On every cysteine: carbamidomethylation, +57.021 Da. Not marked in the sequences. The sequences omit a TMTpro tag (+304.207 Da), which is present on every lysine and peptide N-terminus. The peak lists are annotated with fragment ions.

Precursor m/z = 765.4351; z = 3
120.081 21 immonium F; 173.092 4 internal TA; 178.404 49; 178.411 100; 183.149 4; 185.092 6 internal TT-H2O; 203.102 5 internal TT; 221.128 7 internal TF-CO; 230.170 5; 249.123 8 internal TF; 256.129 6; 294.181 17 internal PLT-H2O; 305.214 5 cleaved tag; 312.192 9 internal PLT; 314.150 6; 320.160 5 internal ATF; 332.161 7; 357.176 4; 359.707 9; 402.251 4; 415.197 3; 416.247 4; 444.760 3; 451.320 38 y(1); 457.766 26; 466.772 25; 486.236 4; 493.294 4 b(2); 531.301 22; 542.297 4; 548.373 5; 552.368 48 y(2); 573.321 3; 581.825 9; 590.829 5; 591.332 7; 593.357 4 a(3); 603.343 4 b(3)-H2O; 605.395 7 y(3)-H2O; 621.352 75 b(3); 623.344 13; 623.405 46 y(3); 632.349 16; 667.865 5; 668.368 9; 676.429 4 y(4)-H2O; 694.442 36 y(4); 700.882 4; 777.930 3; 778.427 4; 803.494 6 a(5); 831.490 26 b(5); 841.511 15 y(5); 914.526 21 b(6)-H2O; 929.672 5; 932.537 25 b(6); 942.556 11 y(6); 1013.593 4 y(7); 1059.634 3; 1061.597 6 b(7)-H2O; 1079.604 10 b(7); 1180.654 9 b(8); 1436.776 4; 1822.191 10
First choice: STQPLTFTTATFAATK (99%)
Formula: C92[13C]14H170N20[15N]4O31; Calculated monoisotopic mass: 2293.2815 Da; Mass error: +0.9 ppm; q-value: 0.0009; Source protein: Protein Tob1 (TOB1, P50616); Taxon: Homo sapiens; Residues the ladder does not order: S1-T2, P4-L5

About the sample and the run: Species: Homo sapiens. Peptides were produced with trypsin as the protease. Measured on Orbitrap Fusion Lumos (HCD).